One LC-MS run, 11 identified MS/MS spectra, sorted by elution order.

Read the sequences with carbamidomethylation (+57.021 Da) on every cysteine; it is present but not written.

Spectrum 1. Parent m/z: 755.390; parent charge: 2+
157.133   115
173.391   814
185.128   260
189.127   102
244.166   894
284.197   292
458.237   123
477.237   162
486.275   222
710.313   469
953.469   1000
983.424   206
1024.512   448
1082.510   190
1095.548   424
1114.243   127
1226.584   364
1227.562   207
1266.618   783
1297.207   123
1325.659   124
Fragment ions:
157.133 → a2
185.128 → b2
244.166 → y2
284.197 → b3
477.237 → y9++
486.275 → b5
953.469 → y9
1024.512 → y10
1095.548 → y11
1226.584 → y12
1266.618 → b13
1325.659 → y13
Top hit: ALVMAAPHTATSDPK
Estimated probability: 0.90
Modified residues: none; Calculated monoisotopic mass: 1508.7657 Da; Backbone bonds with an ion: 6 of 14; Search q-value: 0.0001; Stretches of unproven order: A1-L2, P7-D13, P14-K15

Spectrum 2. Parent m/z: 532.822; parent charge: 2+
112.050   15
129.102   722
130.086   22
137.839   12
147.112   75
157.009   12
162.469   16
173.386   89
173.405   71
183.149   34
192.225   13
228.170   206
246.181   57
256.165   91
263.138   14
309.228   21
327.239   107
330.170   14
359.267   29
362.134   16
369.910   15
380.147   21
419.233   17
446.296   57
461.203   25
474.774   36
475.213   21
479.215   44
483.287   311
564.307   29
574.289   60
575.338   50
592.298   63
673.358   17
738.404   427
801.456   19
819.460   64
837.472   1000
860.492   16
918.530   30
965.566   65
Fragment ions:
129.102 → y1-H2O
130.086 → y1-NH3
147.112 → y1
228.170 → b2
246.181 → y2
263.138 → internal VY
309.228 → b3-H2O
327.239 → b3
359.267 → y3
362.134 → internal YES-H2O
380.147 → internal YES
446.296 → y4
474.774 → y8-NH3++
479.215 → internal VYES
483.287 → y8++
575.338 → y5
738.404 → y6
801.456 → b7-H2O
819.460 → b7
837.472 → y7
918.530 → b8
965.566 → y8
Top hit: VKVYESIVK
Estimated probability: 0.99
Modified residues: none; Calculated monoisotopic mass: 1063.6277 Da; Backbone bonds with an ion: 8 of 8; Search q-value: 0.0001; Stretches of unproven order: none

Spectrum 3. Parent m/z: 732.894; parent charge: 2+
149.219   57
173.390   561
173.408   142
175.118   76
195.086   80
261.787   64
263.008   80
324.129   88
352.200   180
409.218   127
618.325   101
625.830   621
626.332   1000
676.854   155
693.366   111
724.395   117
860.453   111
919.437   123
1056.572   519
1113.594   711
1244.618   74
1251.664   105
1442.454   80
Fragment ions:
175.118 → y1
195.086 → internal HG
352.200 → b3
409.218 → b4
618.325 → y6
625.830 → y12++
860.453 → y8
1056.572 → y10
1113.594 → y11
Top hit: LTHGPVELGSAVER
Estimated probability: 0.90
Modified residues: none; Calculated monoisotopic mass: 1463.7732 Da; Backbone bonds with an ion: 6 of 13; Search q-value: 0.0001; Stretches of unproven order: L1-T2, P5-V6, E7-L8, G9-E13

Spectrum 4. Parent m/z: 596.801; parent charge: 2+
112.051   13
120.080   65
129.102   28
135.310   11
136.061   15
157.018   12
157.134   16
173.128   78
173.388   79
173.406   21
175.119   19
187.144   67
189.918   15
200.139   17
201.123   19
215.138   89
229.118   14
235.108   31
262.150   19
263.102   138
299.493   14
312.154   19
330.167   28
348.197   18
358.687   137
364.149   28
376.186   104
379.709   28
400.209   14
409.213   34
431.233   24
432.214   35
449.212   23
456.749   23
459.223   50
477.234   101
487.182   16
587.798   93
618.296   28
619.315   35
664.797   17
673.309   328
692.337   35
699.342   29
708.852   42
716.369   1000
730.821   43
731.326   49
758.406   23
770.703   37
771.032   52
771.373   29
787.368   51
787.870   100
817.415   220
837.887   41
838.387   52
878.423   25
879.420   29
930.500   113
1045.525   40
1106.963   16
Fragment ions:
120.080 → imm F
175.119 → y1
187.144 → internal LT-CO
201.123 → internal DL-CO
215.138 → internal LT
229.118 → internal DL
235.108 → a2
262.150 → y2
263.102 → b2
312.154 → internal DLT-H2O
330.167 → internal DLT
358.687 → y6++
376.186 → b3
400.209 → y7-H2O++
409.213 → y7++
456.749 → y8-H2O++
459.223 → b4-H2O
477.234 → b4
587.798 → p-H2O++
619.315 → y5
699.342 → y6-NH3
716.369 → y6
817.415 → y7
930.500 → y8
1045.525 → y9
Top hit: FDLTPTQQSR
Estimated probability: 0.99
Modified residues: none; Calculated monoisotopic mass: 1191.5884 Da; Backbone bonds with an ion: 7 of 9; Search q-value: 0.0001; Stretches of unproven order: T6-Q8

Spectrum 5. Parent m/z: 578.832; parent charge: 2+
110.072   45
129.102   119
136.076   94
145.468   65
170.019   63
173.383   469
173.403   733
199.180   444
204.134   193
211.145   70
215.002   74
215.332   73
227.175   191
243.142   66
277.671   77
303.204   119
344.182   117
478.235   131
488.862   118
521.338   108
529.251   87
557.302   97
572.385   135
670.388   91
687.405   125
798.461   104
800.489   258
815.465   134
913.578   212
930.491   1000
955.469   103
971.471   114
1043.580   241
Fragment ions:
129.102 → y1-H2O
199.180 → a2
204.134 → y2
227.175 → b2
303.204 → y3
572.385 → y6
670.388 → y7-NH3
687.405 → y7
815.465 → y8
930.491 → y9
1043.580 → y10
Top hit: ILDQDGIVVGK
Estimated probability: 0.99
Modified residues: none; Calculated monoisotopic mass: 1155.6499 Da; Backbone bonds with an ion: 7 of 10; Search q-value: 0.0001; Stretches of unproven order: G6-V8, G10-K11

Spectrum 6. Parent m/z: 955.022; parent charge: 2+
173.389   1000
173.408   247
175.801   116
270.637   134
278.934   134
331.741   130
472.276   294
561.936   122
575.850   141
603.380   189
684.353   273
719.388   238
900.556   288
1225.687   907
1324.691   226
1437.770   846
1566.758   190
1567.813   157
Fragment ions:
472.276 → b4
603.380 → y5
684.353 → b6
719.388 → y13++
900.556 → y8
1225.687 → y11
1437.770 → y13
Top hit: TKIEPDPNNPTVLTTIR
Estimated probability: 0.90
Modified residues: none; Calculated monoisotopic mass: 1908.0316 Da; Backbone bonds with an ion: 4 of 16; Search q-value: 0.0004; Stretches of unproven order: T1-E4, P5-D6, P7-N9, P10-V12, L13-R17

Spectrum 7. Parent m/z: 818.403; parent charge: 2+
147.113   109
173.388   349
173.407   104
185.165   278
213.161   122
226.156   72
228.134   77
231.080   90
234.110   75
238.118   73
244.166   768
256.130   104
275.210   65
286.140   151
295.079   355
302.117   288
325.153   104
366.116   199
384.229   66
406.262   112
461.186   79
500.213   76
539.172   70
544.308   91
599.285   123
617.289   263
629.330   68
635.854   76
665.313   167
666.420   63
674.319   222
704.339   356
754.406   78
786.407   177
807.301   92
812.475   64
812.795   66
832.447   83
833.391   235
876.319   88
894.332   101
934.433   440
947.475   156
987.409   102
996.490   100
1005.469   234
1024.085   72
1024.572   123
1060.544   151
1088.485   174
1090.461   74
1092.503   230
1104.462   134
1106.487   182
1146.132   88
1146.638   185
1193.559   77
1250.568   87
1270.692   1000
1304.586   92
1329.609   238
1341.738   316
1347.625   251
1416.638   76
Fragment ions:
147.113 → y1
231.080 → b2-CH4SO
275.210 → y2
295.079 → b2
302.117 → b3-CH4SO
366.116 → b3
635.854 → y11++
786.407 → p-CH4SO++
832.447 → y7
947.475 → y8
1060.544 → y9
1270.692 → y11
1341.738 → y12
Top hit: M(ox)M(ox)APILDEIAEDKK
Estimated probability: 0.99
Modified residues: oxidation on M1 and oxidation on M2; Calculated monoisotopic mass: 1634.7895 Da; Backbone bonds with an ion: 7 of 13; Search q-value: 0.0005; Stretches of unproven order: P4-I5, E8-D12

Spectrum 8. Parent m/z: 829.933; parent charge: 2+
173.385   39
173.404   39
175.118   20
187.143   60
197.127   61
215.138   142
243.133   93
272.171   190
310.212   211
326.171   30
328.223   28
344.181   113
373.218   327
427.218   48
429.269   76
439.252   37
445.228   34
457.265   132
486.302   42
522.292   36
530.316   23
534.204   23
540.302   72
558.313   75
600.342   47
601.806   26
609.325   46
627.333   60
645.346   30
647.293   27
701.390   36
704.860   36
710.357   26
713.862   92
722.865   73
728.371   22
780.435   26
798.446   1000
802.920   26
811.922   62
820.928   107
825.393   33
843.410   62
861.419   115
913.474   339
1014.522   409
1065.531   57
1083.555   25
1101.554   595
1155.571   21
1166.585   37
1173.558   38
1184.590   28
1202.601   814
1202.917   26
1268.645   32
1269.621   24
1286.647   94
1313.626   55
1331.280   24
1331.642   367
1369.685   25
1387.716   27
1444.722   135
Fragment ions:
175.118 → y1
187.143 → a2
197.127 → b2-H2O
215.138 → b2
243.133 → internal LE
272.171 → y2
310.212 → b3-H2O
326.171 → internal TLE-H2O
328.223 → b3
344.181 → internal TLE
373.218 → y3
429.269 → a4
439.252 → b4-H2O
445.228 → internal TLET
457.265 → b4
486.302 → y4
530.316 → a5
540.302 → b5-H2O
558.313 → b5
600.342 → y5
601.806 → y11++
627.333 → b6-H2O
645.346 → b6
701.390 → y6
713.862 → y13-H2O++
722.865 → y13++
780.435 → y7-H2O
798.446 → y7
820.928 → p-H2O++
843.410 → b8-H2O
861.419 → b8
913.474 → y8
1014.522 → y9
1083.555 → y10-H2O
1101.554 → y10
1173.558 → b11
1184.590 → y11-H2O
1202.601 → y11
1268.645 → b12-H2O
1269.621 → b12-NH3
1286.647 → b12
1313.626 → y12-H2O
1331.642 → y12
1369.685 → b13-H2O
1444.722 → y13
Top hit: LTLETSTDPTNITPR
Estimated probability: 0.99
Modified residues: none; Calculated monoisotopic mass: 1657.8523 Da; Backbone bonds with an ion: 13 of 14; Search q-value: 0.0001; Stretches of unproven order: L1-T2

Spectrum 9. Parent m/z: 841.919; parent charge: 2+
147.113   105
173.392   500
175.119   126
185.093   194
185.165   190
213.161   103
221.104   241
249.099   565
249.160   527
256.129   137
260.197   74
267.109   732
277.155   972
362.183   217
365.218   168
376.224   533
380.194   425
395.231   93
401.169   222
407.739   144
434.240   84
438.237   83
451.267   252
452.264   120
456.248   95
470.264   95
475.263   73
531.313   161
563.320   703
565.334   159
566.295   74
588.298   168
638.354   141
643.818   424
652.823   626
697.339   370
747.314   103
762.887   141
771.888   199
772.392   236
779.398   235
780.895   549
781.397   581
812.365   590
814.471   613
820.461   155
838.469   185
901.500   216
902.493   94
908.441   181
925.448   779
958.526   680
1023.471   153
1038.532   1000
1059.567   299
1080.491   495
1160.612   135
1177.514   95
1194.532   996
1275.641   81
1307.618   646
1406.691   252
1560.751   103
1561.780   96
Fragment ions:
147.113 → y1
249.160 → a2
277.155 → b2
376.224 → b3
395.231 → y3
563.320 → y5
779.398 → y7
908.441 → y8
1023.471 → y9
1080.491 → y10
1177.514 → y11-NH3
1194.532 → y11
1307.618 → y12
1406.691 → y13
Top hit: YLVINGDESEPATFK
Estimated probability: 0.99
Modified residues: none; Calculated monoisotopic mass: 1681.8199 Da; Backbone bonds with an ion: 10 of 14; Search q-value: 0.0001; Stretches of unproven order: Y1-L2, S9-E10, P11-A12, T13-F14

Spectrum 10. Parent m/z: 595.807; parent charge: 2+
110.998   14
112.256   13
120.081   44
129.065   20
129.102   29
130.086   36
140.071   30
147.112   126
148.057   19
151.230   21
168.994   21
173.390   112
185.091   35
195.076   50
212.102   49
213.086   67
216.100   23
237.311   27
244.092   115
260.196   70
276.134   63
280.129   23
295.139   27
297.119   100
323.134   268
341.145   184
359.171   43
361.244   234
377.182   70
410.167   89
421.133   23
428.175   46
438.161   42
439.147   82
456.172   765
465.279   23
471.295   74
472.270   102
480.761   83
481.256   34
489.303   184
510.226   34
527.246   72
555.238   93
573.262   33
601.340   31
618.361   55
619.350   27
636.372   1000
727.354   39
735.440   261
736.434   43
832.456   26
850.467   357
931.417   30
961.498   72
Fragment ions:
120.081 → imm F
129.102 → y1-H2O
130.086 → y1-NH3
147.112 → y1
185.091 → a2
195.076 → b2-H2O
213.086 → b2
244.092 → internal QD
260.196 → y2
276.134 → internal FQ
323.134 → b3-H2O
341.145 → b3
359.171 → internal FQT-H2O
361.244 → y3
377.182 → internal FQT
428.175 → a4
438.161 → b4-H2O
439.147 → b4-NH3
456.172 → b4
471.295 → y4-H2O
480.761 → y8-H2O++
481.256 → y8-NH3++
489.303 → y4
527.246 → a5
555.238 → b5
618.361 → y5-H2O
619.350 → y5-NH3
636.372 → y5
735.440 → y6
832.456 → y7-H2O
850.467 → y7
931.417 → b8
961.498 → y8-NH3
Top hit: (pyro)-QTQDVFQTLK
Estimated probability: 0.99
Modified residues: cyclisation to pyroglutamate on the N-terminus; Calculated monoisotopic mass: 1189.5979 Da; Backbone bonds with an ion: 8 of 9; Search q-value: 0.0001; Stretches of unproven order: Q1-T2

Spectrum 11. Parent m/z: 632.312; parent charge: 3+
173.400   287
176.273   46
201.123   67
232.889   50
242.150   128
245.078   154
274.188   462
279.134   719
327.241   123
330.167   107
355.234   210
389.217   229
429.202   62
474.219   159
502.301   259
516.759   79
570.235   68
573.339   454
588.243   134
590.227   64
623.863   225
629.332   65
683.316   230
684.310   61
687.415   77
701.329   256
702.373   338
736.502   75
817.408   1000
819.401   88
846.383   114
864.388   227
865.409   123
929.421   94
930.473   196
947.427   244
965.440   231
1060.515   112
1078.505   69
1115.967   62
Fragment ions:
245.078 → internal DE
274.188 → y2
330.167 → internal TLD
389.217 → y3
429.202 → internal LDEA
474.219 → b8-H2O++
502.301 → y4
570.235 → b5-H2O
573.339 → y5
588.243 → b5
683.316 → b6-H2O
701.329 → b6
702.373 → y6
817.408 → y7
846.383 → b7-H2O
864.388 → b7
947.427 → b8-H2O
965.440 → b8
1060.515 → b9-H2O
Top hit: EYSHAIYTLDEALDVR
Estimated probability: 0.99
Modified residues: none; Calculated monoisotopic mass: 1893.9109 Da; Backbone bonds with an ion: 10 of 15; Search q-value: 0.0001; Stretches of unproven order: E1-A5, V15-R16

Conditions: Sample species: Ferrimicrobium acidiphilum DSM 19497. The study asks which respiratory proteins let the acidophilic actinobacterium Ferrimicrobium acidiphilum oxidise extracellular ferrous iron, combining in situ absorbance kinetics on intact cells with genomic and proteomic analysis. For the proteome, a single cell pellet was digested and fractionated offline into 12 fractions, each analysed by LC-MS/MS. Sample details: run type: fraction series; strain: DSM 19497; material: cells; fraction: basic reverse phase fraction 08. Digested with trypsin. The instrument was Orbitrap Fusion, and the fragmentation method was HCD.